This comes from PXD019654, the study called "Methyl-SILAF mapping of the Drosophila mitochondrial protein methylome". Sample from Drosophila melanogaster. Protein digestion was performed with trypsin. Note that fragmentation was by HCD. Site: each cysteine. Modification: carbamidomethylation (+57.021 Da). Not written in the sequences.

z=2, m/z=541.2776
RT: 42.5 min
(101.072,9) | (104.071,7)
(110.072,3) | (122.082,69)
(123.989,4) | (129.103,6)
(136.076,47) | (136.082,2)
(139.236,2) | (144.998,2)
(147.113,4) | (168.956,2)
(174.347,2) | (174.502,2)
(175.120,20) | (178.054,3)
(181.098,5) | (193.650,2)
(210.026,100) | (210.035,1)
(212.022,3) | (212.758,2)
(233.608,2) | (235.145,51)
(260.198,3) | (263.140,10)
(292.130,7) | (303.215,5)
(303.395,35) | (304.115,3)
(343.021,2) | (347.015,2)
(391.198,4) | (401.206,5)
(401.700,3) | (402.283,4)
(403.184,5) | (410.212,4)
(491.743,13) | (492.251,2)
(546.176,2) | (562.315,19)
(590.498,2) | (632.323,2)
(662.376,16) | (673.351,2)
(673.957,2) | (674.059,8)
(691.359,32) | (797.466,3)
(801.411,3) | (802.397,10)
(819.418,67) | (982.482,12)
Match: VYQECVKR
Confidence: 99%
Mods: only the fixed ones; Formula: C46H76N14O14S; Error: +1.9 ppm; Bonds covered: 7 of 7; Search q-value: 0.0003; Neutral mass: 1080.541 Da; Order taken from the database: none
Ions assigned:
Imm-Q 101.072
Imm-Y 136.076
y1 175.120
a2 235.145
b2 263.140
int YQ 292.130
y2 303.215
b3 391.198
y6-H2O 2+ 401.206
y6-NH3 2+ 401.700
y3 402.283
y6 2+ 410.212
y7 2+ 491.743
y4 562.315
y5-H2O 673.351
y5 691.359
y6-H2O 801.411
y6-NH3 802.397
y6 819.418
y7 982.482